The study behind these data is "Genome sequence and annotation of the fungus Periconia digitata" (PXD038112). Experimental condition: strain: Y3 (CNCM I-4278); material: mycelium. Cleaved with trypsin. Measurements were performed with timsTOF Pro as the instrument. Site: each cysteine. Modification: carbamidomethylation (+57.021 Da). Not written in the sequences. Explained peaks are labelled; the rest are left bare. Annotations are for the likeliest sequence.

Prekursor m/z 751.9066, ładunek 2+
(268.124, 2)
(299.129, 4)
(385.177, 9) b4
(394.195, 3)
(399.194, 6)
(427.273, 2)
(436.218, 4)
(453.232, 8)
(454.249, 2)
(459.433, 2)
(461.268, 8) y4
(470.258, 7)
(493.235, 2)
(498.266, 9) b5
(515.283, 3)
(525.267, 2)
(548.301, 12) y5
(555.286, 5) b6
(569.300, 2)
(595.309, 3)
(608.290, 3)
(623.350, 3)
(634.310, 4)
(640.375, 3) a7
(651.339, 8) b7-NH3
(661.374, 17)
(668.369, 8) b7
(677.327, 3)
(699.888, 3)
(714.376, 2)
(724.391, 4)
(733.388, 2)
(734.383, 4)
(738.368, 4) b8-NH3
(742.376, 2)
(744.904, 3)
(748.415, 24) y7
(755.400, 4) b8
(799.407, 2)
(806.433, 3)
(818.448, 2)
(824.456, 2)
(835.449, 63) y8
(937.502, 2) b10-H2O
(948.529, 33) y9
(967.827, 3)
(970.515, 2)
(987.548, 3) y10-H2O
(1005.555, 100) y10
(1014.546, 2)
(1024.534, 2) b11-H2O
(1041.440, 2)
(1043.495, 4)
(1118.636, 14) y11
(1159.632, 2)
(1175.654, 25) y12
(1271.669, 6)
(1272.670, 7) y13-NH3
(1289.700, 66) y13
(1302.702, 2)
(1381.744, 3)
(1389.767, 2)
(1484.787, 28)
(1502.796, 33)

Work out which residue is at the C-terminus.
Lysine [K].

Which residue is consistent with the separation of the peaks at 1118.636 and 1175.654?
The gap amounts to 57.018; the matching residue is glycine (G) at residue mass 57.021.

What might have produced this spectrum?
#1 NVNGLGLSSISSQVK - near certain

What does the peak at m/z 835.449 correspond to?
m/z 835.449 represents y8, namely the last 8 residues (SSISSQVK), charge 1+.